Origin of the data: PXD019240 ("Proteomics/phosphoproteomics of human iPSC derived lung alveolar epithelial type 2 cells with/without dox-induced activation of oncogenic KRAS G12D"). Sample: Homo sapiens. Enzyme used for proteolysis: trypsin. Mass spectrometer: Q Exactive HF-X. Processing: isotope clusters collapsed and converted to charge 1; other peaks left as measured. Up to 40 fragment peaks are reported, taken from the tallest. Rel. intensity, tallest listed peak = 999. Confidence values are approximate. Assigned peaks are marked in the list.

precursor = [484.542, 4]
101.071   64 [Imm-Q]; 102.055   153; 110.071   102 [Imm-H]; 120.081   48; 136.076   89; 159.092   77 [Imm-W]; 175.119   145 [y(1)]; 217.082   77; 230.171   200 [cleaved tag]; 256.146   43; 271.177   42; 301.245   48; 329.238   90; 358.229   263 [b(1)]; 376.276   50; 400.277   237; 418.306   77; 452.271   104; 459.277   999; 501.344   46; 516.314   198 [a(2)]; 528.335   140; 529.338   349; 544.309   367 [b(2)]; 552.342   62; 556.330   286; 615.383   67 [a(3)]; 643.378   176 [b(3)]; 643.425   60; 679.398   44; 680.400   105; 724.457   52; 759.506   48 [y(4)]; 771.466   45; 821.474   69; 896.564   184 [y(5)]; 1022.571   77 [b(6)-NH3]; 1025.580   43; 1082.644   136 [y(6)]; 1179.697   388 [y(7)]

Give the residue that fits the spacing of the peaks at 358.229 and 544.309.
A gap of 186.080 fits tryptophan (W), residue mass 186.079.

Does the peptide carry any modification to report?
Affirmative: a TMT 6/10/11-plex tag on the N-terminus and a TMT 6/10/11-plex tag on K10.

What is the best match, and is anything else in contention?
(tmt)-QWVIPWHLNK(tmt)R [99%]

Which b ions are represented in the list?
b1, b2 and b3.

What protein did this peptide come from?
Large ribosomal subunit protein uL29m (MRPL47, Q9HD33), residues 183 to 193.

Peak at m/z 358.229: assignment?
The identity of the m/z 358.229 peak is b(1): the first residue (Q), charge 1+.